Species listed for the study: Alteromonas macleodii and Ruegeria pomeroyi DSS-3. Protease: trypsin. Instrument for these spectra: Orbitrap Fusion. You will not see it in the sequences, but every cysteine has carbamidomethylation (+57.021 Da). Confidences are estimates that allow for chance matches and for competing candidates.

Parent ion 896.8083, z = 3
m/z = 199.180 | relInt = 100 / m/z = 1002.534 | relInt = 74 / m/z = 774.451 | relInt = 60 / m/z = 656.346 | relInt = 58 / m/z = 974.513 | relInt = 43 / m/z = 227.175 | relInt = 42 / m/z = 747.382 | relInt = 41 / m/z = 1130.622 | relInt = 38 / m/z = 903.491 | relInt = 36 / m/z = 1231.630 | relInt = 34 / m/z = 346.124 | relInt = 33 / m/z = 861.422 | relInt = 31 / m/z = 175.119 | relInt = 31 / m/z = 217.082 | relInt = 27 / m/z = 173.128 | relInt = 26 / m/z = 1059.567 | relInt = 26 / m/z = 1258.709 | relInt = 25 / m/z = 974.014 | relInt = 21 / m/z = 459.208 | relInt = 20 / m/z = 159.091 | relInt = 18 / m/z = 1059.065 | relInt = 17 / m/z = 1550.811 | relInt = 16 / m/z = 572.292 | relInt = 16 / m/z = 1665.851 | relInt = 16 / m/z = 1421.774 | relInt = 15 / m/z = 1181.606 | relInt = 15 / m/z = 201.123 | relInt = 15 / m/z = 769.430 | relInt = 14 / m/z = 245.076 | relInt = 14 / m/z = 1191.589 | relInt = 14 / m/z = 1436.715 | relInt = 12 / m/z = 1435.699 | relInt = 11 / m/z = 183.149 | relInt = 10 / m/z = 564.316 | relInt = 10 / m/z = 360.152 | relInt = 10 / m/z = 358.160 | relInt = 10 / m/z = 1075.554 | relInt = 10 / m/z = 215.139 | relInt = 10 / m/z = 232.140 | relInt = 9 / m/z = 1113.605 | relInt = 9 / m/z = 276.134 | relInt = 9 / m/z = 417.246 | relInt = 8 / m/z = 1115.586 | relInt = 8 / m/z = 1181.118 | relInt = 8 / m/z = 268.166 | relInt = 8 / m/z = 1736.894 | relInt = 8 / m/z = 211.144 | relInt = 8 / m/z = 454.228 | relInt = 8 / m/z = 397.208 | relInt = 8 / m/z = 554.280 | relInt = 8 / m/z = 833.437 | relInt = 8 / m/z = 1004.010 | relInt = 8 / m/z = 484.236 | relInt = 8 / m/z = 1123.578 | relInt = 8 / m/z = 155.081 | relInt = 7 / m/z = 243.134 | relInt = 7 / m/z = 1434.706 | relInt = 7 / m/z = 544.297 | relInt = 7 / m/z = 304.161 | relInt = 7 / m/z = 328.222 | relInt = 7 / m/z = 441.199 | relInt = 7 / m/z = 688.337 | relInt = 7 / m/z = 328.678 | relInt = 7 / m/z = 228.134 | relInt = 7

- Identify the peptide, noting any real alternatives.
  LITDELGPLADEYKQVEPLFIER 99%

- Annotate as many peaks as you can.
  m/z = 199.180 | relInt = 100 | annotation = a2 / m/z = 1002.534 | relInt = 74 | annotation = y17^2+ / m/z = 774.451 | relInt = 60 | annotation = y6 / m/z = 656.346 | relInt = 58 | annotation = unassigned / m/z = 974.513 | relInt = 43 | annotation = y16^2+ isotope / m/z = 227.175 | relInt = 42 | annotation = b2 / m/z = 747.382 | relInt = 41 | annotation = unassigned / m/z = 1130.622 | relInt = 38 | annotation = y9 / m/z = 903.491 | relInt = 36 | annotation = y7 / m/z = 1231.630 | relInt = 34 | annotation = y21^2+ / m/z = 346.124 | relInt = 33 | annotation = internal TDE / m/z = 861.422 | relInt = 31 | annotation = unassigned / m/z = 175.119 | relInt = 31 | annotation = y1 / m/z = 217.082 | relInt = 27 | annotation = internal TD / m/z = 173.128 | relInt = 26 | annotation = unassigned / m/z = 1059.567 | relInt = 26 | annotation = y18^2+ isotope / m/z = 1258.709 | relInt = 25 | annotation = y10 / m/z = 974.014 | relInt = 21 | annotation = y16^2+ / m/z = 459.208 | relInt = 20 | annotation = internal ITDE / m/z = 159.091 | relInt = 18 | annotation = unassigned / m/z = 1059.065 | relInt = 17 | annotation = y18^2+ / m/z = 1550.811 | relInt = 16 | annotation = y12 / m/z = 572.292 | relInt = 16 | annotation = b5 / m/z = 1665.851 | relInt = 16 | annotation = y13 / m/z = 1421.774 | relInt = 15 | annotation = y11 / m/z = 1181.606 | relInt = 15 | annotation = unassigned / m/z = 201.123 | relInt = 15 | annotation = unassigned / m/z = 769.430 | relInt = 14 | annotation = unassigned / m/z = 245.076 | relInt = 14 | annotation = internal DE / m/z = 1191.589 | relInt = 14 | annotation = unassigned / m/z = 1436.715 | relInt = 12 | annotation = unassigned / m/z = 1435.699 | relInt = 11 | annotation = unassigned / m/z = 183.149 | relInt = 10 | annotation = internal PL-28 / m/z = 564.316 | relInt = 10 | annotation = y4 / m/z = 360.152 | relInt = 10 | annotation = unassigned / m/z = 358.160 | relInt = 10 | annotation = internal DEL / m/z = 1075.554 | relInt = 10 | annotation = unassigned / m/z = 215.139 | relInt = 10 | annotation = internal IT / m/z = 232.140 | relInt = 9 | annotation = unassigned / m/z = 1113.605 | relInt = 9 | annotation = y9-17 / m/z = 276.134 | relInt = 9 | annotation = unassigned / m/z = 417.246 | relInt = 8 | annotation = y3 / m/z = 1115.586 | relInt = 8 | annotation = unassigned / m/z = 1181.118 | relInt = 8 | annotation = y20^2+ / m/z = 268.166 | relInt = 8 | annotation = internal LGP / m/z = 1736.894 | relInt = 8 | annotation = y14 / m/z = 211.144 | relInt = 8 | annotation = internal PL / m/z = 454.228 | relInt = 8 | annotation = internal QVEP / m/z = 397.208 | relInt = 8 | annotation = internal ELGP / m/z = 554.280 | relInt = 8 | annotation = b5-18 / m/z = 833.437 | relInt = 8 | annotation = y13^2+ / m/z = 1004.010 | relInt = 8 | annotation = unassigned / m/z = 484.236 | relInt = 8 | annotation = unassigned / m/z = 1123.578 | relInt = 8 | annotation = y19^2+ / m/z = 155.081 | relInt = 7 | annotation = internal GP / m/z = 243.134 | relInt = 7 | annotation = internal EL / m/z = 1434.706 | relInt = 7 | annotation = unassigned / m/z = 544.297 | relInt = 7 | annotation = a5 / m/z = 304.161 | relInt = 7 | annotation = y2 / m/z = 328.222 | relInt = 7 | annotation = b3 / m/z = 441.199 | relInt = 7 | annotation = unassigned / m/z = 688.337 | relInt = 7 | annotation = unassigned / m/z = 328.678 | relInt = 7 | annotation = unassigned / m/z = 228.134 | relInt = 7 | annotation = internal QV

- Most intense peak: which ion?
  You are looking at a2 at m/z 199.180, which corresponds to the first 2 residues (LI), charge 1+, minus CO.

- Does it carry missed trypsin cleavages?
  missed=1; after K14.